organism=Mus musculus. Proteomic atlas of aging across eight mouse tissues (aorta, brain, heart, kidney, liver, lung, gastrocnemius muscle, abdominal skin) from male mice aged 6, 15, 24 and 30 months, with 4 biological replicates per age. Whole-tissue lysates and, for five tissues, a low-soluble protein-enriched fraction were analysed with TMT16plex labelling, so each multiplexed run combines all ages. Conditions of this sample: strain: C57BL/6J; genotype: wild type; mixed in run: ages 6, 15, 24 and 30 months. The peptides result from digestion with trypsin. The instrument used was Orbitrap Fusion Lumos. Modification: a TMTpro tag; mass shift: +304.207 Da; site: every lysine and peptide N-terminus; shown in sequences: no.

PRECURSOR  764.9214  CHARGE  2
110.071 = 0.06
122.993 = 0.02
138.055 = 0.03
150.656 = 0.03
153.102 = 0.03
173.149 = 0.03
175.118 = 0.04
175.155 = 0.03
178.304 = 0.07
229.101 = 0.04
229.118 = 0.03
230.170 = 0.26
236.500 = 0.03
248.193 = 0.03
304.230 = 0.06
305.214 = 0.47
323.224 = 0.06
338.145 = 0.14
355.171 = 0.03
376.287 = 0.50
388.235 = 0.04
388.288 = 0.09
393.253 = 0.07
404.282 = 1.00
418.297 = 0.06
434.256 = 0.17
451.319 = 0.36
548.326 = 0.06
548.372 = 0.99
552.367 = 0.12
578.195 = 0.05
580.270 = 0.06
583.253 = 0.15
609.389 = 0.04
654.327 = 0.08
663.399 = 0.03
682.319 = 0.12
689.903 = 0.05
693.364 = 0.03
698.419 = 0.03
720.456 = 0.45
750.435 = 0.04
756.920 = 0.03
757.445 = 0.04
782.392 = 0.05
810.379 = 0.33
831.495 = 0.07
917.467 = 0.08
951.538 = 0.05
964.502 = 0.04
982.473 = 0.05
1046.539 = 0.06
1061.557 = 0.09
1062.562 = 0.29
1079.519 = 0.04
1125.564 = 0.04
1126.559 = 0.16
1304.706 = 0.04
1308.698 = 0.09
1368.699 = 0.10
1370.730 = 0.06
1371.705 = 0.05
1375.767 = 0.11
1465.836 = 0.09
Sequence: VPM[Oxidation]MSDPK
Conf.: tentative
Also possible: VPMM[Oxidation]SDPK - tentative
Source protein: Pigment epithelium-derived factor (Serpinf1, P97298)
Residues: 240-247
Neutral mass: 1527.828 Da
Labelled peaks for the leading candidate: {"y1": 451.319, "y2": 548.372, "y3": 663.399, "y4": 750.435, "y7": 1125.564, "b1": 404.282, "y6-CH4SO": 964.502, "y7-CH4SO": 1061.557, "b6-CH4SO": 917.467, "a1": 376.287, "int(PM[Oxidation]MSD)": 578.195, "cleaved tag": 305.214}